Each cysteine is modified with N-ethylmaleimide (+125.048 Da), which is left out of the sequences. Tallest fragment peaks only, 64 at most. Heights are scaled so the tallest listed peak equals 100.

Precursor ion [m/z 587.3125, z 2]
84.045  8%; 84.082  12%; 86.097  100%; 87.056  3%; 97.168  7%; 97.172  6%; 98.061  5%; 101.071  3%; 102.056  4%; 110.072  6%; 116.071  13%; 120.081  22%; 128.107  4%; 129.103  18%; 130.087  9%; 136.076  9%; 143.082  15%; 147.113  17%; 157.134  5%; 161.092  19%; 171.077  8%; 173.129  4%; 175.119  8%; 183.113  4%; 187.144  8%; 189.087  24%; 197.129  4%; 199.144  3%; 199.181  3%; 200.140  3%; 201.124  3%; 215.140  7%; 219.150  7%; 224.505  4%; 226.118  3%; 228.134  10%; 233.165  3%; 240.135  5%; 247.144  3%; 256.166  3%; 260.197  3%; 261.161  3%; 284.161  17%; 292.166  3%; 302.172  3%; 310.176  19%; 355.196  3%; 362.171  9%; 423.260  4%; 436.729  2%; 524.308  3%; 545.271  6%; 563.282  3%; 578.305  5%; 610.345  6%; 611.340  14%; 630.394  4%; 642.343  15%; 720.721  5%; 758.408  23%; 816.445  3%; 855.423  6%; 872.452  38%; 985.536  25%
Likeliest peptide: STLNFSTIYK (secure)
PTMs: none
Precursor error: +2.3 ppm
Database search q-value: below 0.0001
Organism: Drosophila melanogaster
Measured neutral mass: 1172.610 Da
Stretches of unproven order: S1-T2
Peak identities: 147.11 (y1); 310.18 (y2); 423.26 (y3); 524.31 (y4); 611.34 (y5); 758.41 (y6); 872.45 (y7); 436.73 (y7++); 985.54 (y8); 189.09 (b2); 302.17 (b3); 563.28 (b5); 129.10 (y1-H2O); 130.09 (y1-NH3); 292.17 (y2-H2O); 855.42 (y7-NH3); 171.08 (b2-H2O); 284.16 (b3-H2O); 545.27 (b5-H2O); 161.09 (a2); 578.31 (parent-H2O++); 187.14 (internal-TL-CO); 197.13 (internal-TL-H2O); 200.14 (internal-LN-CO); 215.14 (internal-TL); 228.13 (internal-LN); 84.08 (imm. K-NH3); 86.10 (imm. L/I); 87.06 (imm. N); 120.08 (imm. F); 136.08 (imm. Y)

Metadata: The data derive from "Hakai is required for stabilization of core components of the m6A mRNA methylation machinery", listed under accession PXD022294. The sample was obtained from Drosophila melanogaster. Sample conditions: strain: S2R+; material: cells; genotype: control knockdown (lacZ dsRNA). Digest: trypsin. Tandem mass spectra were obtained on Q Exactive Plus by means of HCD fragmentation.